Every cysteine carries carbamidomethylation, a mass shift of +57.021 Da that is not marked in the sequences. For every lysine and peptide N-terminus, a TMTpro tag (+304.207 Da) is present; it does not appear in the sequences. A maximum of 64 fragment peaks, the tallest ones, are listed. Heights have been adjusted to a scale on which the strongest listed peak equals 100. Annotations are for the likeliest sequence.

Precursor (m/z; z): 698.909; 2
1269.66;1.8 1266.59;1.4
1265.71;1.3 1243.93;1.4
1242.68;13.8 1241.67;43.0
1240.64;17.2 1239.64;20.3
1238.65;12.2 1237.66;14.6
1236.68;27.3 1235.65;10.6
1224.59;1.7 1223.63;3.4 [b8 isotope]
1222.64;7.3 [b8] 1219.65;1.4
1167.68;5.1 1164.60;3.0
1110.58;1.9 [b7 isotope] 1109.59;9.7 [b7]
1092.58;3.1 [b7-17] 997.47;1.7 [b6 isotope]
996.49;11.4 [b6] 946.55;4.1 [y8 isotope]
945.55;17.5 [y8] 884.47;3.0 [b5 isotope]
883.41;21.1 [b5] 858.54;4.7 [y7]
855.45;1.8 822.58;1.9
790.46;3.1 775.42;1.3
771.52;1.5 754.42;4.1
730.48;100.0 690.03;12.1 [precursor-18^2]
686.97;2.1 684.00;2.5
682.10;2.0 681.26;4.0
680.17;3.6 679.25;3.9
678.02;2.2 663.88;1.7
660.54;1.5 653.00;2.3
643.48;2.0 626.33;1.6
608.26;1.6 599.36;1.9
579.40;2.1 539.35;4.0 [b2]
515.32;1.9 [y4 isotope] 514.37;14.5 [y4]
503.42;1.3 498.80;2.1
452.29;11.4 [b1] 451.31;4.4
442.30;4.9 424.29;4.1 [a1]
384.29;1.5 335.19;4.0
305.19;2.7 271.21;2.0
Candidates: {"FSSQELILR": "almost certain"}
PTMs: only the fixed ones
Elemental formula: C57[13C]7H106N14[15N]2O18
Theoretical neutral mass: 1395.8047 Da
Matched intensity: 28%
Cleavages seen: 6 of 8
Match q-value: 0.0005
Source protein: Protein-glutamine gamma-glutamyltransferase E (TGM3, Q08188)
Protein's organism: Homo sapiens
Measured neutral mass: 1395.803 Da

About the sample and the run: Sample: Homo sapiens. The sample: strain: HEK293; material: streptavidin pulldown of cell lysate; extract: biotinylated proteins (BASU proximity labelling, streptavidin enrichment); mixed conditions: ZIKV sfRNA-BoxB or control RNA motif, Zika virus or mock infection. The sample was digested using trypsin. Instrument: Q Exactive HF; fragmentation: CID. Fragments were measured at unit resolution, so match them within 0.5 m/z.